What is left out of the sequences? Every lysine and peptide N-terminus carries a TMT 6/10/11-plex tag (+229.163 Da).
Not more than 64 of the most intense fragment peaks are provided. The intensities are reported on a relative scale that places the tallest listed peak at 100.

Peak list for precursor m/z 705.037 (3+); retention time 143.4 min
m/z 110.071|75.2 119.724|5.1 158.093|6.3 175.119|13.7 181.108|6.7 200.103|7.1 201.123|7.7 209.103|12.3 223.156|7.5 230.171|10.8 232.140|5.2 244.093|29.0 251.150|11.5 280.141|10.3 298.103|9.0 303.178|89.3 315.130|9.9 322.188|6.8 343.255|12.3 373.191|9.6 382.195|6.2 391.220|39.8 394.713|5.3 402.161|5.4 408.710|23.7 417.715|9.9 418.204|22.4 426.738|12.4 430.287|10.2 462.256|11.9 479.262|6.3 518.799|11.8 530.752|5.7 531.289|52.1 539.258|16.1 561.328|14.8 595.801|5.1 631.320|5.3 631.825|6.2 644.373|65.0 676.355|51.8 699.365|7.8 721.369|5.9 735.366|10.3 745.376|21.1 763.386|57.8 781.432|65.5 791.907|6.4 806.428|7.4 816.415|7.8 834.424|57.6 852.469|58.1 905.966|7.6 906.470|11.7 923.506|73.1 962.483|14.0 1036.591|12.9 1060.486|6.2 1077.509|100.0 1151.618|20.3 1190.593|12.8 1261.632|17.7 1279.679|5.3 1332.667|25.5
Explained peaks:
110.07 → imm. H
158.09 → y1-NH3
175.12 → y1
181.11 → int. AH-CO
200.10 → int. AQ
209.10 → int. AH
223.16 → int. HL-CO
230.17 → intact tag
232.14 → y2
244.09 → int. QD
251.15 → int. HL
280.14 → int. AAH
303.18 → y3
315.13 → int. AQD
322.19 → int. AHL
343.26 → b1
391.22 → y7^2
402.16 → int. DSAQ
418.20 → y4
426.74 → y8^2
430.29 → b2
462.26 → y9^2
479.26 → int. HLLD
518.80 → y10^2
531.29 → y5
561.33 → b3
631.83 → y12-NH3^2
644.37 → y6
676.36 → b4
699.37 → prec-NH3^3
735.37 → b12^2
745.38 → b5-H2O
763.39 → b5
781.43 → y7
791.91 → b13^2
806.43 → a6
816.42 → b6-H2O
834.42 → b6
852.47 → y8
905.97 → b15^2
906.47 → b15^2 isotope
923.51 → y9
962.48 → b7
1036.59 → y10
1060.49 → b8-NH3
1077.51 → b8
1151.62 → y11
1190.59 → b9
1261.63 → b10
1279.68 → y12
1332.67 → b11
Proposed peptide: LSMDSAQDIAAHLLDAGR 0.99
Mods: only the fixed ones; Theoretical neutral mass: 2112.0836 Da; Explained intensity: 91%; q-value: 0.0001; Protein match: PTS system mannose-specific EIIAB component (manX, A0A0D6U8M1); Precursor neutral mass: 2112.089 Da

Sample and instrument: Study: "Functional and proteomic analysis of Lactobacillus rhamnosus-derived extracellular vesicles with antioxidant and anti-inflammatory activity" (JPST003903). The sample under study is from Lacticaseibacillus rhamnosus. Experimental condition: strain: BS-Pro-8 (KCTC 15876BP); material: bacterial vesicles (extracellular vesicles and cell-derived vesicles, pooled); method: TMT 6-plex, nano-LC C18, Orbitrap Exploris 480; tmt channels: extracellular vesicles and cell-derived vesicles. Enzyme used for proteolysis: trypsin. Peptides were fragmented with HCD.